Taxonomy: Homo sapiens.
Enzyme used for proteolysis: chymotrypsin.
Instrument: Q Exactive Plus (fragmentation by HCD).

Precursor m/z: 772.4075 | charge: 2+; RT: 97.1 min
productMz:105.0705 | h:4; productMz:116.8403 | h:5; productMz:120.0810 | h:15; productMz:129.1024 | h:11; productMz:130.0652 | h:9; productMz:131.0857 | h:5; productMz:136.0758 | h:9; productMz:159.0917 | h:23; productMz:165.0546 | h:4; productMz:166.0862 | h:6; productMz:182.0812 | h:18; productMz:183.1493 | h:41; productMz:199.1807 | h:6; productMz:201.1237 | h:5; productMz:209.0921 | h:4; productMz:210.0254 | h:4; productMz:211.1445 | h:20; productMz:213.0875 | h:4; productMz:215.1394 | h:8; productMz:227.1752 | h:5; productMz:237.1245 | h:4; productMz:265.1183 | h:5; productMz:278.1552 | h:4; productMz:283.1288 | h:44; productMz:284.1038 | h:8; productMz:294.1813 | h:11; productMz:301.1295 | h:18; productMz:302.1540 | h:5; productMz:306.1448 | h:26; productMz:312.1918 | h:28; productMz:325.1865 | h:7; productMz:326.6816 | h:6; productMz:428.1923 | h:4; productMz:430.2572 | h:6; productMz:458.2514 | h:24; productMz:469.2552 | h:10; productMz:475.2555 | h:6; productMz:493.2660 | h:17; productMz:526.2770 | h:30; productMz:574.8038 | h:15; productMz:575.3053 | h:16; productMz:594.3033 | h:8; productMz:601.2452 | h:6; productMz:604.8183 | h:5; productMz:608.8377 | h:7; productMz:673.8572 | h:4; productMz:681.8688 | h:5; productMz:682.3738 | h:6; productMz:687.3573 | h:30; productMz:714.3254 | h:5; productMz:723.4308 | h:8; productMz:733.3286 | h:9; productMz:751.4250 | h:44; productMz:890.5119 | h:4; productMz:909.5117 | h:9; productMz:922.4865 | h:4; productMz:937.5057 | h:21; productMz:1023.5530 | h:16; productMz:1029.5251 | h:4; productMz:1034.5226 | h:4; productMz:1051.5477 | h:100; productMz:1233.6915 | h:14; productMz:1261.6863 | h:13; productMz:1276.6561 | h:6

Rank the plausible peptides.
1) RGPFPPVWNPITY, probability 99%

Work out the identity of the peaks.
1051.55 b9 | 283.13 y2 | 751.43 b7 | 183.15 internal-PI-CO | 526.28 b9++ | 312.19 internal-PIT | 458.25 b4 | 159.09 immonium W | 937.51 b8 | 211.14 internal-PI | 182.08 y1 | 301.13 internal-WN | 493.27 y4 | 1023.55 a9 | 575.31 b10++ 13C | 574.80 b10++ | 120.08 immonium F | 1233.69 a11 | 1261.69 b11 | 294.18 internal-PPV | 469.26 b8++ | 136.08 immonium Y | 909.51 a8 | 594.30 internal-PPVWN | 215.14 internal-IT | 723.43 a7 | 325.19 internal-NPI | 430.26 a4 | 475.26 y4-H2O | 682.37 b12++ 13C | 326.68 b6++ | 681.87 b12++ | 265.12 y2-H2O | 1034.52 b9-NH3